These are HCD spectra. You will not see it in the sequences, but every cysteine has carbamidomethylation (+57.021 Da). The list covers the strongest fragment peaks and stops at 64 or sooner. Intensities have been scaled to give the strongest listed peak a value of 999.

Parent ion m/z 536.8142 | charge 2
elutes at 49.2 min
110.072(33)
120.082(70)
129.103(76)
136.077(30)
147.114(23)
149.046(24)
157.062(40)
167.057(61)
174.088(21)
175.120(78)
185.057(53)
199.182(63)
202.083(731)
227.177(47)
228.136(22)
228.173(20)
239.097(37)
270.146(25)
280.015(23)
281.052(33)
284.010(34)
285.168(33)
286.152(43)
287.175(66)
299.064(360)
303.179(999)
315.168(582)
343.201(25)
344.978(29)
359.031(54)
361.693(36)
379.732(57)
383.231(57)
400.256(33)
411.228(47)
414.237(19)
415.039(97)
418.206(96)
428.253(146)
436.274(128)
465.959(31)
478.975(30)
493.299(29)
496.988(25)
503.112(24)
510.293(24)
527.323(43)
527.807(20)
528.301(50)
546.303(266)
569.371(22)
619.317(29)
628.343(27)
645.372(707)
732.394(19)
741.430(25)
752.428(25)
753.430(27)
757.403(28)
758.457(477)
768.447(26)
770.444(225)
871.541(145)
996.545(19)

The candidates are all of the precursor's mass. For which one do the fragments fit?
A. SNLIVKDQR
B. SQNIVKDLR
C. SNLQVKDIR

It's A: SNLIVKDQR. Series b and y, matched ions: 15 for A, 2 for B and 8 for C.

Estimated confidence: 99%
Peak assignments: 174.088 is a2, 175.120 is y1, 185.057 is b2-NH3, 199.182 is internal-LI-CO, 202.083 is b2, 227.177 is internal-LI, 228.136 is internal-NL, 228.173 is internal-VK, 285.168 is y2-H2O, 286.152 is y2-NH3, 287.175 is a3, 303.179 is y2, 315.168 is b3, 343.201 is internal-VKD, 379.732 is y6++, 400.256 is a4, 411.228 is b4-NH3, 418.206 is y3, 428.253 is b4, 436.274 is y7++, 493.299 is y8++, 510.293 is b5-NH3, 527.323 is b5, 527.807 is parent-H2O++, 528.301 is parent-NH3++, 546.303 is y4, 628.343 is y5-NH3, 645.372 is y5, 741.430 is y6-NH3, 752.428 is b7-H2O, 758.457 is y6, 770.444 is b7, 871.541 is y7